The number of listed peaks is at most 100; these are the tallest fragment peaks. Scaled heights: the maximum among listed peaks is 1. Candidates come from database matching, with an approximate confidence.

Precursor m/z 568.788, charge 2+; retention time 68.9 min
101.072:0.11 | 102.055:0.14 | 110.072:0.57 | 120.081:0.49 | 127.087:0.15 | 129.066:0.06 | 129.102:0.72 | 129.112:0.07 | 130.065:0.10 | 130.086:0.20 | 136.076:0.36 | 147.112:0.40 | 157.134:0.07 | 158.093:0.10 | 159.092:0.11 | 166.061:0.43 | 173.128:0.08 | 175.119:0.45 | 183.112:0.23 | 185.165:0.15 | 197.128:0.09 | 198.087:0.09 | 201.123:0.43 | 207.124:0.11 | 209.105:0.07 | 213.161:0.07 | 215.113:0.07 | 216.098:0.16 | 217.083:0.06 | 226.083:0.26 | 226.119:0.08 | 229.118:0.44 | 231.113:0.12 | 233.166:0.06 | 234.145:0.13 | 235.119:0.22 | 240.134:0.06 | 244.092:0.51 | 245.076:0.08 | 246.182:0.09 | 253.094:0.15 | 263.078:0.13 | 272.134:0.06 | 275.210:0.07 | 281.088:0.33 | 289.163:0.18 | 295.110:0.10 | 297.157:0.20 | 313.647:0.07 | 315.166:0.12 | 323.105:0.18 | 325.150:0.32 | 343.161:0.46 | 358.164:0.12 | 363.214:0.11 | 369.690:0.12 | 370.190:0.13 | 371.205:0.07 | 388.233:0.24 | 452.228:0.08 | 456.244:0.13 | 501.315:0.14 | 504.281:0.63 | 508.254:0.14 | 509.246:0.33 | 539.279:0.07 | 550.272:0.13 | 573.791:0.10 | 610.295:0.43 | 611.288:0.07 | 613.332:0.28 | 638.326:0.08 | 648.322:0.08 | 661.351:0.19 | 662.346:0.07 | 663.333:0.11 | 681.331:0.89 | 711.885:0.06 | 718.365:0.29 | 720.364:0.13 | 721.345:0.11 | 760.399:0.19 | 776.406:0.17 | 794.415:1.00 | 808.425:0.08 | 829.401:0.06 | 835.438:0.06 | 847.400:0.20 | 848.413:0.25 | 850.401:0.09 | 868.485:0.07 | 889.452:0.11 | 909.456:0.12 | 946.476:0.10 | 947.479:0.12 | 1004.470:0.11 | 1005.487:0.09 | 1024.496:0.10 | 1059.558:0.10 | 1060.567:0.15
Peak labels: 794.415 y8 | 681.331 y7 | 244.092 b2 | 343.161 b3 | 175.119 y1 | 610.295 y6 | 136.076 imm Y | 509.246 y5 | 325.150 b3-18 | 226.083 b2-18 | 776.406 y8-18 | 216.098 a2 | 456.244 b4 | 315.166 a3 | 158.093 y1-17 | 452.228 y4 | 215.113 y2-17 | 129.112 imm R
Assignment: (fo)-NTVIATGGYGR (fair); else NT(fo)VIATGGYGR (speculative)
Protein: Succinate dehydrogenase [ubiquinone] flavoprotein subunit, mitochondrial (Sdha, Q8K2B3)
Organism: Mus musculus
Observed mass: 1135.561 Da

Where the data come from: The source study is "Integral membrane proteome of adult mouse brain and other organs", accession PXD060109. Origin (species): Mus musculus. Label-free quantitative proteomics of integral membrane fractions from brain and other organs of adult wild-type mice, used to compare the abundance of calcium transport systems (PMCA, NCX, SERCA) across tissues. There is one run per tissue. Recorded for this sample: genotype: wild type; material: skeletal muscle; extract: integral membrane fraction (carbonate-extracted); time: adult. Proteolytic enzyme: trypsin.